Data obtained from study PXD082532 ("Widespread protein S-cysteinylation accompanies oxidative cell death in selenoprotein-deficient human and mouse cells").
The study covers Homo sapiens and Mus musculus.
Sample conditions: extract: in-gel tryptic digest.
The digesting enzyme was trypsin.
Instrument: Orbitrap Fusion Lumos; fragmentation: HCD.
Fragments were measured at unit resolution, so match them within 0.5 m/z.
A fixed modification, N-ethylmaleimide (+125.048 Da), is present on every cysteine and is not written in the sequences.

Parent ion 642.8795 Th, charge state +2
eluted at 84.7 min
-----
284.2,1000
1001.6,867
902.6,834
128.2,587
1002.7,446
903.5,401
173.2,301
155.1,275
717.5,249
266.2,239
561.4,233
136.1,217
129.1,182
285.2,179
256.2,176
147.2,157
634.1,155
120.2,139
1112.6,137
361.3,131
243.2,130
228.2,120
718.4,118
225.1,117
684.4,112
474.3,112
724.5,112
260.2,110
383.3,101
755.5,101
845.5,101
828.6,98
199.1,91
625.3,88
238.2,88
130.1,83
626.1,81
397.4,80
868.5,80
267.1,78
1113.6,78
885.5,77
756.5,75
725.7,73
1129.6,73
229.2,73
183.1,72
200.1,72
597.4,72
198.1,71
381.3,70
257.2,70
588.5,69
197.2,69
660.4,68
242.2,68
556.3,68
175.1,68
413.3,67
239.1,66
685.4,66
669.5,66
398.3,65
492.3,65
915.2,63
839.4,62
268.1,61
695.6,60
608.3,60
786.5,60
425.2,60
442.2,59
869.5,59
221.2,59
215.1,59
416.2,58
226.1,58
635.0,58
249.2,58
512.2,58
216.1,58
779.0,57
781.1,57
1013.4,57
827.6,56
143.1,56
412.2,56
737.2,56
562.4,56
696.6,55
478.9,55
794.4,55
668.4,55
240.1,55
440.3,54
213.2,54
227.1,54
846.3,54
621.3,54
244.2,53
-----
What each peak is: y1 147.2; y2 260.2; y3 361.3; y4 474.3; y5 561.4; y6 660.4; y7 717.5; y8 845.5; y9 902.6; y10 1001.6; y11 1129.6; b2 284.2; b3 383.3; b4 440.3; b6 625.3; b7 724.5; y2-H2O 242.2; y2-NH3 243.2; y8-H2O 827.6; y9-NH3 885.5; y11-NH3 1112.6; b2-H2O 266.2; b6-NH3 608.3; b8-NH3 794.4; a1 128.2; a2 256.2; a4 412.2; a6 597.4; precursor-H2O^2 634.1; y5 13C 562.4; y7 13C 718.4; y9 13C 903.5; y10 13C 1002.7; y11-NH3 13C 1113.6
Plausible peptides:
  (+42.01)-LQVGQGVSLTLK (prob. 0.80)
Measured neutral mass: 1283.744 Da